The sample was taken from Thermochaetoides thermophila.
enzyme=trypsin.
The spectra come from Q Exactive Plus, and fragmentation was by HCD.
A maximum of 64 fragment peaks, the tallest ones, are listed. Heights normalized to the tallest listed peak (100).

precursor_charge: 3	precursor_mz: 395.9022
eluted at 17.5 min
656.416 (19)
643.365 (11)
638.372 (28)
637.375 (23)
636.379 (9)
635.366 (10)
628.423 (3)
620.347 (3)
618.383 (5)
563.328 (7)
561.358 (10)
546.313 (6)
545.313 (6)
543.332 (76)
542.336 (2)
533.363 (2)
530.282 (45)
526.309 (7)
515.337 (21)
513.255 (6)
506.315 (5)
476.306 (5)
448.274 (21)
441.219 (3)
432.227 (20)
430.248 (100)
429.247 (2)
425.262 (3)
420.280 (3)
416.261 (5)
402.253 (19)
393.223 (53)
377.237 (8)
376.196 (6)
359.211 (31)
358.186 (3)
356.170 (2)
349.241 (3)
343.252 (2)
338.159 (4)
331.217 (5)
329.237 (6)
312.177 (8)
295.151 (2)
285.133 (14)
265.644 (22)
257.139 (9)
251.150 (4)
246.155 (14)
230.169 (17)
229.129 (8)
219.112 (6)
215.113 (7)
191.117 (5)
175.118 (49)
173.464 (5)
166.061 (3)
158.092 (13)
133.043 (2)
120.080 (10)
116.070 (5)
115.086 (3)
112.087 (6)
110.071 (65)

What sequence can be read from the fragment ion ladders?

Precursor: m/z 395.9022; charge: 3+; neutral mass: 1184.685 Da.

y ladder from the C-terminus, baseline water + proton = 19.018:
y1 175.118: +156.100 = R
y2 246.155: +71.037 = A
y3 393.223: +147.068 = F
y4 530.282: +137.059 = H
y5 643.365: +113.083 = L/I
Subtract the last y ion from the whole peptide (MH+): 542.33 = a stretch of undetermined residues

Start at 1.007 (a proton) and follow the b series from the N-terminus:
b1 359.211: +358.204 = E with the terminal +229.16
b2 430.248: +71.037 = A
b3 543.332: +113.084 = L/I
b4 656.416: +113.084 = L/I

Calculated mass 1184.687 Da; matched peptide (+229.16)-EAIIHFAR. These steps cannot tell L from I.

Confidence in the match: 0.99
Labelled peaks:
b2	430.25
b3	543.33
imm. H	110.07
y3	393.22
y1	175.12
y4	530.28
b1	359.21
y4++	265.64
a3	515.34
b4	656.42
a2	402.25
cleaved tag	230.17
y2	246.16
internal-HF	285.13
y1-NH3	158.09
y5	643.37
imm. F	120.08
internal-HF-CO	257.14
y2-NH3	229.13
y3-NH3	376.20
y4-NH3	513.26
internal-FA	219.11
imm. R-NH3	112.09
a1	331.22
internal-FA-CO	191.12
internal-IH	251.15
a4	628.42
internal-HFA	356.17